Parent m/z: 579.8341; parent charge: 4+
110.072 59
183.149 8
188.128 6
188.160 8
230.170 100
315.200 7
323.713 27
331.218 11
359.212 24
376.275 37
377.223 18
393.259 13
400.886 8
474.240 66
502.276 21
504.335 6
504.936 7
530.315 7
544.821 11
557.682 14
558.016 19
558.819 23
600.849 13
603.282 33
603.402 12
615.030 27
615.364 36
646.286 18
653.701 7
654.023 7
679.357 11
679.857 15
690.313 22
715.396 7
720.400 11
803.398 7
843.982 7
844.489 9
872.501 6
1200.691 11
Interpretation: [+229.1629]-EN[+0.9840]GDK[+229.1629]IPITNENRK[+229.1629] [almost certain]
Modified residues: a TMT 6/10/11-plex tag on the N-terminus, deamidation on N2, a TMT 6/10/11-plex tag on K5 and a TMT 6/10/11-plex tag on K14
Molecular formula: C91[13C]12H173N24[15N]3O32
Calculated monoisotopic mass: 2315.3054 Da
Share of listed intensity explained: 61%
Source protein: Ubiquitin-protein ligase E3A (Ube3a, O08759)
Location: 693-706
Organism: Mus musculus
Precursor neutral mass: 2315.307 Da
Residues the ladder does not order: G3-D4, P7-E11, N12-R13
Interpreted peaks:
230.170 cleaved tag
474.240 b2
376.275 y1
615.364 y12(3+) 13C
615.030 y12(3+)
323.713 y3(2+)
359.212 b1
558.819 b6(2+)
502.276 b5(2+)
558.016 y10(3+) 13C
646.286 b4
557.682 y10(3+)
600.849 y8(2+)
1200.691 y8
331.218 a1
315.200 y3-17(2+)
530.315 int. GDK[+229.1629]

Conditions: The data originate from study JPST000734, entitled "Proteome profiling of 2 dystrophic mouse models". Sample: Mus musculus. The sample: strain: C57BL/6 background; material: tibialis anterior muscle; health: mixed: healthy and Duchenne muscular dystrophy models; multiplexed genotypes: wild type, mdx, mdx52 (3 mice each); fraction: IEF fraction 59. enzyme=trypsin. Acquired on Q Exactive with HCD.